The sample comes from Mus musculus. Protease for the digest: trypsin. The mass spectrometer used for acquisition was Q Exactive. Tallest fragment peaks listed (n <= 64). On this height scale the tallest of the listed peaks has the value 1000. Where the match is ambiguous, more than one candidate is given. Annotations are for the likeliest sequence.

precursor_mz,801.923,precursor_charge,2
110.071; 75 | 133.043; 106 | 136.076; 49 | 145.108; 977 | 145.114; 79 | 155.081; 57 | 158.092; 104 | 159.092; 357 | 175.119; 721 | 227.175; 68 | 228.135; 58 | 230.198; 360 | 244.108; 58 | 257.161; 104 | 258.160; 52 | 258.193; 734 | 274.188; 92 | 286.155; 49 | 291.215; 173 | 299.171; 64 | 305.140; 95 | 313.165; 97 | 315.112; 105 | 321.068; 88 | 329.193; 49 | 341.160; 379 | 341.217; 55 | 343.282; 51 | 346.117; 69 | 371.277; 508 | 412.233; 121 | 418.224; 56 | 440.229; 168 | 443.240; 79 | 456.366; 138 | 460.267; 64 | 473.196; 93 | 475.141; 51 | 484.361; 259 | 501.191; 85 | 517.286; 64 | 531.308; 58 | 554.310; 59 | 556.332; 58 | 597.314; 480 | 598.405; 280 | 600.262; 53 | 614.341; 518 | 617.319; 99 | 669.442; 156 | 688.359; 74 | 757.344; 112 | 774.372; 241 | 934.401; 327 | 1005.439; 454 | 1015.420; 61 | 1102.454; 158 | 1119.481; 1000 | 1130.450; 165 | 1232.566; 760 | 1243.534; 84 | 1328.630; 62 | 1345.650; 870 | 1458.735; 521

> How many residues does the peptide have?
The peptide is 12 residues long.

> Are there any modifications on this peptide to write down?
The answer is yes: an iTRAQ 4-plex tag on the N-terminus, carbamidomethylation on C6 and carbamidomethylation on C7.

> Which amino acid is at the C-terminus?
That is arginine (R).

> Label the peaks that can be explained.
133.043 imm. C(cam); 145.108 cleaved tag; 155.081 internal-PG; 158.092 y_1-NH3; 159.092 imm. W; 175.119 y_1; 227.175 internal-LL; 228.135 internal-LN; 230.198 a_1; 244.108 internal-GW; 257.161 y_2-NH3; 258.160 internal-WV-CO; 258.193 b_1; 274.188 y_2; 286.155 internal-WV; 299.171 internal-LNA; 315.112 internal-C[Carbamidomethyl]PG; 321.068 internal-C[Carbamidomethyl]C[Carbamidomethyl]; 341.160 internal-PGW; 341.217 internal-LLN; 343.282 a_2; 346.117 internal-NAC[Carbamidomethyl]; 371.277 b_2; 440.229 internal-PGWV; 443.240 y_3-NH3; 456.366 a_3; 460.267 y_3; 475.141 internal-C[Carbamidomethyl]C[Carbamidomethyl]PG; 484.361 b_3; 501.191 internal-C[Carbamidomethyl]PGW; 517.286 y_4; 597.314 y_5-NH3; 598.405 b_4; 614.341 y_5; 669.442 b_5; 757.344 y_6-NH3; 774.372 y_6; 934.401 y_7; 1005.439 y_8; 1102.454 y_9-NH3; 1119.481 y_9; 1232.566 y_10; 1328.630 y_11-NH3; 1345.650 y_11

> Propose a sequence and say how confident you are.
1. [iTRAQ4plex]-ILLNAC[Carbamidomethyl]C[Carbamidomethyl]PGWVR (prob. 0.99)